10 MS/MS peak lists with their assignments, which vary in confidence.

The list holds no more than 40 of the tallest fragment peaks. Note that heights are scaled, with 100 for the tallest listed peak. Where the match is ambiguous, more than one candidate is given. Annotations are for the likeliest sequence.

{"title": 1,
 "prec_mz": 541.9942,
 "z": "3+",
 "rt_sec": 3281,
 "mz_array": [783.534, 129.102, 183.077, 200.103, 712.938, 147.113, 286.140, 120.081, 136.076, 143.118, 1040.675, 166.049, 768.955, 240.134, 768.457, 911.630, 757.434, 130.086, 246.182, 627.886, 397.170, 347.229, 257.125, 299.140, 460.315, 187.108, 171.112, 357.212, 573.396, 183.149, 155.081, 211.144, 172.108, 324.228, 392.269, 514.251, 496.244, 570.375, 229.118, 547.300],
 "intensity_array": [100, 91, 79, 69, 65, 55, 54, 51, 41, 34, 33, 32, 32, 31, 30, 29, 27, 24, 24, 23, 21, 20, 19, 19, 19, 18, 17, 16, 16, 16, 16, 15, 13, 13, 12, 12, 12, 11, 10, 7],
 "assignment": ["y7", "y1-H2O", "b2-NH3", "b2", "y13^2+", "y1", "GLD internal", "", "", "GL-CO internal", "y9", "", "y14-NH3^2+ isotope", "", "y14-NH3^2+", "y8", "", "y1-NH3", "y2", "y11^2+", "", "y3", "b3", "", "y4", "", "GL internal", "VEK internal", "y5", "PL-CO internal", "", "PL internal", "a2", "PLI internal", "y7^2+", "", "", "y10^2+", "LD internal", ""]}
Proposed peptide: AQGLDVEKPLILTVK, 0.99
Modifications: none
Mass error: +0.0 ppm
Measured neutral mass: 1622.961 Da

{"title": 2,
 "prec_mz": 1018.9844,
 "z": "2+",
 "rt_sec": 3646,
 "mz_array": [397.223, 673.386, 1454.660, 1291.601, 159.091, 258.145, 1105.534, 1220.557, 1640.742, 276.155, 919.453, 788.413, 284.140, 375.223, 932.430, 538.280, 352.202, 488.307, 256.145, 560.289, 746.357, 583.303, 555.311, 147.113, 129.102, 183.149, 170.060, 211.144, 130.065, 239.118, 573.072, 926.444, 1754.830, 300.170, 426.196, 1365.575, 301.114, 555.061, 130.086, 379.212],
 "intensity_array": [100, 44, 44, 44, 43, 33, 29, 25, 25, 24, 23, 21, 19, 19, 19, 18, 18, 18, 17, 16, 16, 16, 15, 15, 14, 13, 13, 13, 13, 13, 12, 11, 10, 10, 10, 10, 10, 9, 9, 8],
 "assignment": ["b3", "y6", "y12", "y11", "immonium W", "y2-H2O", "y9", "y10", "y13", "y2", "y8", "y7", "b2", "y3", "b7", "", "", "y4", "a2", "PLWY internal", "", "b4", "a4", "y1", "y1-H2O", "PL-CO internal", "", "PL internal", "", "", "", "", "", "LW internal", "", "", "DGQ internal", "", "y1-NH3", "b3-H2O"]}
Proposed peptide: WPLWYADWMDGQLVEK, 0.99
Modifications: none
Mass error: +2.0 ppm
Measured neutral mass: 2035.954 Da

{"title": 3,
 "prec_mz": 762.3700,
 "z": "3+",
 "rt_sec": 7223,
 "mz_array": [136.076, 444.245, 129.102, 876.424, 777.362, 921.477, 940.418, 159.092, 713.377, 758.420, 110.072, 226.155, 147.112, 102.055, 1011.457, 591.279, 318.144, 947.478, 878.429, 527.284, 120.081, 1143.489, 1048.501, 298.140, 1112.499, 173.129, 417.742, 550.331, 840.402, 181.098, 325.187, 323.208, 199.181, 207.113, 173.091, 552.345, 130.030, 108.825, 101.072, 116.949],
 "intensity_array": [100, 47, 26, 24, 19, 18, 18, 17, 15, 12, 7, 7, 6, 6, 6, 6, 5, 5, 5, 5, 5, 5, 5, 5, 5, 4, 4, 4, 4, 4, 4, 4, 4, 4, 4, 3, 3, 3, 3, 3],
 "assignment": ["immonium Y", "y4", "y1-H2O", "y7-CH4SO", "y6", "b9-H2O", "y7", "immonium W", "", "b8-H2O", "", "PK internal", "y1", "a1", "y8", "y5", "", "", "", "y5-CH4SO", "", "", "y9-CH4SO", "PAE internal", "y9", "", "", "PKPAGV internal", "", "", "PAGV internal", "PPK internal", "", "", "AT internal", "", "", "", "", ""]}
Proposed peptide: EPPKPAGVYYATAYWM(ox)PAEK, 0.90
Modifications: oxidation on M16
Mass error: +0.3 ppm
Measured neutral mass: 2284.088 Da

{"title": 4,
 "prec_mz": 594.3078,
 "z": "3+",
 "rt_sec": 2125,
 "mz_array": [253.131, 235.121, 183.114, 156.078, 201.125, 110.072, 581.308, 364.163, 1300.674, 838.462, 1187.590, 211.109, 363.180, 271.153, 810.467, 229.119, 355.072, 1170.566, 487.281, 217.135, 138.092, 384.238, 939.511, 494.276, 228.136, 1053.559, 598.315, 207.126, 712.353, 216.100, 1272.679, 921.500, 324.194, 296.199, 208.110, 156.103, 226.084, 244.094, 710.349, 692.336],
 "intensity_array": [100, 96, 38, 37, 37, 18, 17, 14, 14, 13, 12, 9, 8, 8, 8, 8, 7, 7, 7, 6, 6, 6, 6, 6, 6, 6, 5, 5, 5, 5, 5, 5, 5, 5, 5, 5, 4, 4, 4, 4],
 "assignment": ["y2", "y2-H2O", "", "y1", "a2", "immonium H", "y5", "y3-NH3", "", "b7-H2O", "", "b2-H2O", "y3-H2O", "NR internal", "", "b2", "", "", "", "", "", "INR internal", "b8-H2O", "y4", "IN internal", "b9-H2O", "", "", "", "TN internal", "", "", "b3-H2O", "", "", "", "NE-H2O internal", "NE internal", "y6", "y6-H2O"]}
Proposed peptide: EVINRPFTNESLQPH, 0.90
Modifications: none
Mass error: +6.3 ppm
Measured neutral mass: 1779.902 Da

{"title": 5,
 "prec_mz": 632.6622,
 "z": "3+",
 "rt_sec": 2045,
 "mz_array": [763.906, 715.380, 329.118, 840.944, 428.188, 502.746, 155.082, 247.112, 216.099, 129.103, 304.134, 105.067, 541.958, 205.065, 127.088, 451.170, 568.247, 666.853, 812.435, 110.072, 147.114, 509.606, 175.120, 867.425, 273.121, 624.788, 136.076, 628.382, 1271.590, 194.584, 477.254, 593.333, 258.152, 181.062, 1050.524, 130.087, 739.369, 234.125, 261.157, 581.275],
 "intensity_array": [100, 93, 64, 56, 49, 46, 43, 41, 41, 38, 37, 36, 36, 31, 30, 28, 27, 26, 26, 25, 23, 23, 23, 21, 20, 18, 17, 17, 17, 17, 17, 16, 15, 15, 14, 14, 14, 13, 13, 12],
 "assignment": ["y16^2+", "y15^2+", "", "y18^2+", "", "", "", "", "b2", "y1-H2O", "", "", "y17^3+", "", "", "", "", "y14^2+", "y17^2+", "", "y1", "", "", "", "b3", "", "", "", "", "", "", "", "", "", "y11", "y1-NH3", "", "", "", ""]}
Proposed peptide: SQGPPPPGKPQ(deam)GPPPQGGSK, 0.55; or SQGPPPPGKPQGPPPQ(deam)GGSK, 0.30
Localization is not certain.
Measured neutral mass: 1894.965 Da

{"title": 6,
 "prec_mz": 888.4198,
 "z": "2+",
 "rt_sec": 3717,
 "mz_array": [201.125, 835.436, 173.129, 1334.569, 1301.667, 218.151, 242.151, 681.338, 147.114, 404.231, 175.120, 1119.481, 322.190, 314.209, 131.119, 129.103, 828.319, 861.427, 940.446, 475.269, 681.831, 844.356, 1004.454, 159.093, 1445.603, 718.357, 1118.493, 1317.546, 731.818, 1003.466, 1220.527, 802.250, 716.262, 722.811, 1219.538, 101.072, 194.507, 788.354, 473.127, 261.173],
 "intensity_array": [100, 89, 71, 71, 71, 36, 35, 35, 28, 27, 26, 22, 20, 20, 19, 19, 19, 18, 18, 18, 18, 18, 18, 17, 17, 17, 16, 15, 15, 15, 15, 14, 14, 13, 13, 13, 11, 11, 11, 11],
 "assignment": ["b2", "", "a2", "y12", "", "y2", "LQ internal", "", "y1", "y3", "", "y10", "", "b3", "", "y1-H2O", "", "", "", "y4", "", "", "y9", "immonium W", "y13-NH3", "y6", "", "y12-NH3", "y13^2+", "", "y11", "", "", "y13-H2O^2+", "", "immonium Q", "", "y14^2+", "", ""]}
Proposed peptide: TVLQNTDGNN(deam)NEAWAK, 0.50; or TVLQN(deam)TDGNNNEAWAK, 0.25; or TVLQNTDGN(deam)NNEAWAK, 0.20
Localization is not certain.
Measured neutral mass: 1774.825 Da

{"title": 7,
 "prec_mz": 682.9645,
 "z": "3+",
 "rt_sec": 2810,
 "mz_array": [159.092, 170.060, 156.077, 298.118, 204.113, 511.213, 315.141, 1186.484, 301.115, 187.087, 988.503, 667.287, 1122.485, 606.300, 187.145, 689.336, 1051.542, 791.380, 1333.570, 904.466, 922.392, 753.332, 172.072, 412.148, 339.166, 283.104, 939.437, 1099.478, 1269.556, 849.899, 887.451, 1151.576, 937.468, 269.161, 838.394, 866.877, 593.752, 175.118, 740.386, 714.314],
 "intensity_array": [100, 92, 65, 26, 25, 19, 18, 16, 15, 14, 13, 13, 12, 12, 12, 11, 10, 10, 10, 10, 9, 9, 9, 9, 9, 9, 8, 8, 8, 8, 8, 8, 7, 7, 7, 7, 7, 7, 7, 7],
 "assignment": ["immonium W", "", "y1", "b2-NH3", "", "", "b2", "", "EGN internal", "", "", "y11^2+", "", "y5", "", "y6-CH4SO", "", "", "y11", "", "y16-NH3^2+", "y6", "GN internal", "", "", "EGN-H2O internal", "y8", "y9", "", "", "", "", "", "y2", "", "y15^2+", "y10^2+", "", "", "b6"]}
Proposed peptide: WQEGNVFSC(cam)SVM(ox)HEALH, 0.99
Modifications: carbamidomethylation on C9 and oxidation on M12
Mass error: -0.3 ppm
Measured neutral mass: 2045.872 Da

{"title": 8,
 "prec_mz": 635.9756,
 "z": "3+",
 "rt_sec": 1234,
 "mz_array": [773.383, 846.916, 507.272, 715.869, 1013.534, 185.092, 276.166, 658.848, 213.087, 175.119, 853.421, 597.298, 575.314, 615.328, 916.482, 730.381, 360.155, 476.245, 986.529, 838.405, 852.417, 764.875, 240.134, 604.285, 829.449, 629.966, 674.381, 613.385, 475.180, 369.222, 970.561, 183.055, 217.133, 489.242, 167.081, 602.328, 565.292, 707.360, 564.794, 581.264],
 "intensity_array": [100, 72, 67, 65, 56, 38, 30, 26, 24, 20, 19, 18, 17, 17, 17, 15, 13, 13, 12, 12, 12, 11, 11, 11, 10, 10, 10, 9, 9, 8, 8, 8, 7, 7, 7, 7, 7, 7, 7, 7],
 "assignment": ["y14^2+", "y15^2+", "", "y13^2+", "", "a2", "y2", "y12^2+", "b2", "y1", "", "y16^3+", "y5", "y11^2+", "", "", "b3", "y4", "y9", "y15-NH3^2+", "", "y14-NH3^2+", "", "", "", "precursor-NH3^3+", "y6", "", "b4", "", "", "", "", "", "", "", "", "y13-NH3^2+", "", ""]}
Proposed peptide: DPFDNSSRPSQVVAETR with an M+1 precursor, 0.90
Modifications: none
Measured neutral mass: 1904.905 Da (M+1 peak)

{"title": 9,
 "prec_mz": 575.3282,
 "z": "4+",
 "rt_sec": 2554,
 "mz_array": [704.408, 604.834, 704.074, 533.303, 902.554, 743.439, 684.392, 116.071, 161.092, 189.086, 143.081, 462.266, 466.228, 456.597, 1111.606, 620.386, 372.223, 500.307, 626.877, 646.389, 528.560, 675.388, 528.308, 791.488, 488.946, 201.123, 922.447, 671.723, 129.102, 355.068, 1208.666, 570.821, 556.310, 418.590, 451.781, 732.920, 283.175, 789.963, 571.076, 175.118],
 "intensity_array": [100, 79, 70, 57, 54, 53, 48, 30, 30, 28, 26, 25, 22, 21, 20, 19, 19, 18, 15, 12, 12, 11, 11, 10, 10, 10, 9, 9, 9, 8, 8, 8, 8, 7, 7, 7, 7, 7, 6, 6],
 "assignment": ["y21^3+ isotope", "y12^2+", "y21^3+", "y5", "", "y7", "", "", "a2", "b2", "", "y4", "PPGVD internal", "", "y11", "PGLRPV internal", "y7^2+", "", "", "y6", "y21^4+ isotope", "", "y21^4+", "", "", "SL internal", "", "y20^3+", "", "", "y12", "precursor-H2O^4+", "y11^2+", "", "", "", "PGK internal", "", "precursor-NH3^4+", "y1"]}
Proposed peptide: STPGLRPVPGKPPGVDPLASSLR, 0.90
Modifications: none
Mass error: -0.8 ppm
Measured neutral mass: 2297.284 Da

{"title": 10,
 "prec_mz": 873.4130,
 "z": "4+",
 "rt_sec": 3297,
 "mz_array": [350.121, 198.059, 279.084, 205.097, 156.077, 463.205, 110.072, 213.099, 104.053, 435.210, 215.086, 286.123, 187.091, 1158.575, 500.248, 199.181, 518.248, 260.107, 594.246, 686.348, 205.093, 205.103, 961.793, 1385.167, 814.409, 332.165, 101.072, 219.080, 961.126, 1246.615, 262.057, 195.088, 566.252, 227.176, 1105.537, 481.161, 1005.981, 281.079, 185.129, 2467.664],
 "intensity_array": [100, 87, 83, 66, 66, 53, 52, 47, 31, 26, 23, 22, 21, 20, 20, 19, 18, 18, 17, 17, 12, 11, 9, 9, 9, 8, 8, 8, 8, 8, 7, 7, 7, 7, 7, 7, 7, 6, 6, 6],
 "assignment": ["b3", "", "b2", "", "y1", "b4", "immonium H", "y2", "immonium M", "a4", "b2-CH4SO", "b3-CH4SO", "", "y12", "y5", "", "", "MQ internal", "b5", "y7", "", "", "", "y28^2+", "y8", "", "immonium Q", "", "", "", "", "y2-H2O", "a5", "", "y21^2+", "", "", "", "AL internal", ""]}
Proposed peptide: M(ox)MALMQGGSTGSLSLHNTFQHSSSGLQSVSSLGH, 0.45; or MM(ox)ALMQGGSTGSLSLHNTFQHSSSGLQSVSSLGH, 0.45
Localization is not certain.
Measured neutral mass: 3489.623 Da

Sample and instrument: The sample derives from Homo sapiens. Acquired with HCD fragmentation.